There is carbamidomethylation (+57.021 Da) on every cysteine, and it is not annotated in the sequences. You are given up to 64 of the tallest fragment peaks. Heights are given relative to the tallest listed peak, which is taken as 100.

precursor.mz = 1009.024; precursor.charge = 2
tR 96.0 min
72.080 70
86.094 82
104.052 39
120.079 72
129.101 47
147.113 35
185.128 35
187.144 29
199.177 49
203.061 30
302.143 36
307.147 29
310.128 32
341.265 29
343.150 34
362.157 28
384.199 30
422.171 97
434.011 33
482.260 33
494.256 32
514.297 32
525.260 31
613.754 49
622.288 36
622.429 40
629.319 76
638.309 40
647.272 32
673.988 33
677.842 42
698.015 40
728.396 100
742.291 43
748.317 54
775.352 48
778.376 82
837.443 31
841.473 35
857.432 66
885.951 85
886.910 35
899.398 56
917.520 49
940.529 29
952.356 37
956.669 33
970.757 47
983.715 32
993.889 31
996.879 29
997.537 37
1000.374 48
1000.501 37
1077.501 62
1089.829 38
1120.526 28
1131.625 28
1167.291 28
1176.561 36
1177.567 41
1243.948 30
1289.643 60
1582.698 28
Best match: VFGPIDVLVNNAGVTVDCK
Confidence in the match: 0.99
PTMs: only the fixed ones
Elemental formula: C89H145N23O28S
Calculated monoisotopic mass: 2016.0350 Da
Matched intensity: 43%
Neutral mass: 2016.033 Da
Stretches of unproven order: V1-F2, P4-I5, N10-A12, G13-V14, T15-V16
Interpreted peaks:
72.080 70 "imm(V)"
86.094 82 "imm(L/I)"
104.052 39 "?"
120.079 72 "imm(F)"
129.101 47 "y1-H2O"
147.113 35 "y1"
185.128 35 "?"
187.144 29 "?"
199.177 49 "?"
203.061 30 "?"
302.143 36 "?"
307.147 29 "y2"
310.128 32 "?"
341.265 29 "?"
343.150 34 "?"
362.157 28 "?"
384.199 30 "?"
422.171 97 "y3"
434.011 33 "?"
482.260 33 "?"
494.256 32 "?"
514.297 32 "b5"
525.260 31 "?"
613.754 49 "?"
622.288 36 "y5"
622.429 40 "?"
629.319 76 "b6"
638.309 40 "?"
647.272 32 "?"
673.988 33 "?"
677.842 42 "?"
698.015 40 "?"
728.396 100 "b7"
742.291 43 "?"
748.317 54 "?"
775.352 48 "?"
778.376 82 "y7"
837.443 31 "?"
841.473 35 "b8"
857.432 66 "y16++"
885.951 85 "y17++"
886.910 35 "?"
899.398 56 "?"
917.520 49 "?"
940.529 29 "?"
952.356 37 "?"
956.669 33 "?"
970.757 47 "?"
983.715 32 "?"
993.889 31 "?"
996.879 29 "?"
997.537 37 "?"
1000.374 48 "?"
1000.501 37 "p-NH3++"
1077.501 62 "y10"
1089.829 38 "?"
1120.526 28 "?"
1131.625 28 "?"
1167.291 28 "?"
1176.561 36 "y11"
1177.567 41 "y11 isotope"
1243.948 30 "?"
1289.643 60 "y12"
1582.698 28 "?"

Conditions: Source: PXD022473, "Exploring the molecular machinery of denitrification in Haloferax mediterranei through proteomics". Organism(s): Haloferax mediterranei ATCC 33500. The sample: strain: R-4 (ATCC 33500); material: membrane fraction (detergent micelles); genotype: wild type; treatment: anaerobic with 50 mM nitrate (denitrifying); time: 6 days anaerobic incubation; medium: 20% salt water with 0.5% yeast extract; extract: Triton X-100 solubilised membrane proteins; method: reversed-phase peptide LC, positive ESI QTOF, Auto MS/MS. Peptides were produced with trypsin as the protease. Ions fragmented via CID.